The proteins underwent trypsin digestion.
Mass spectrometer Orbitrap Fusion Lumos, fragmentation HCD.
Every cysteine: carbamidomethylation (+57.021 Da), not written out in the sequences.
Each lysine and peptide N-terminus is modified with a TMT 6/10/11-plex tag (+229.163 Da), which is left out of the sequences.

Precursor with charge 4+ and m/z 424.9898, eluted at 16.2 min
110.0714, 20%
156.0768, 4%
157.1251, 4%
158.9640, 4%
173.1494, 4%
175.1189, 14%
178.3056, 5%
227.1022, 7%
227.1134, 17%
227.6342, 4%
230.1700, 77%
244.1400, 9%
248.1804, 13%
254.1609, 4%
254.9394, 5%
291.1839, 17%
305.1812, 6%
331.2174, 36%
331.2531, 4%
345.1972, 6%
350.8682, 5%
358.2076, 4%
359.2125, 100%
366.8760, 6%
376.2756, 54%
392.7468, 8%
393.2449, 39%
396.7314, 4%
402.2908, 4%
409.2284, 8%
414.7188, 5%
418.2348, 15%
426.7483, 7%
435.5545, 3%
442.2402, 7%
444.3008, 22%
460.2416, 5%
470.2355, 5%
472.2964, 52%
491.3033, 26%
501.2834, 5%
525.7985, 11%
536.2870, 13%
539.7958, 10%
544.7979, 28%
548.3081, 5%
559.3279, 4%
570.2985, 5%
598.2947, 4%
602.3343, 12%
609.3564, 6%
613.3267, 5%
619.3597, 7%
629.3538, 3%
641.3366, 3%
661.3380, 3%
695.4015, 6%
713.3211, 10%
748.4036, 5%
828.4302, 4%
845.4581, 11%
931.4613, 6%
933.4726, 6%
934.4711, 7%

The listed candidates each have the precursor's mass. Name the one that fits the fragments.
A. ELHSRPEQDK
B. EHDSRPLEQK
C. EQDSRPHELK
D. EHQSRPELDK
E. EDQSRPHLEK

Select A (ELHSRPEQDK).

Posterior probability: 99%
Peak annotations:
359.2125 → b1
230.1700 → tag ion
376.2756 → y1
472.2964 → b2
331.2174 → a1
544.7979 → y7++
491.3033 → y2
444.3008 → a2
110.0714 → imm. H
418.2348 → b5-NH3++
536.2870 → y7-NH3++
602.3343 → y3-NH3
845.4581 → y5
539.7958 → b7++
244.1400 → int(SR)
227.1022 → int(PE)
426.7483 → b5++
619.3597 → y3
609.3564 → b3
305.1812 → b3++
470.2355 → int(SRPE)
748.4036 → y4
414.7188 → y5-NH3++
613.3267 → y8++
501.2834 → y6++
254.1609 → int(RP)
828.4302 → y5-NH3
661.3380 → b9++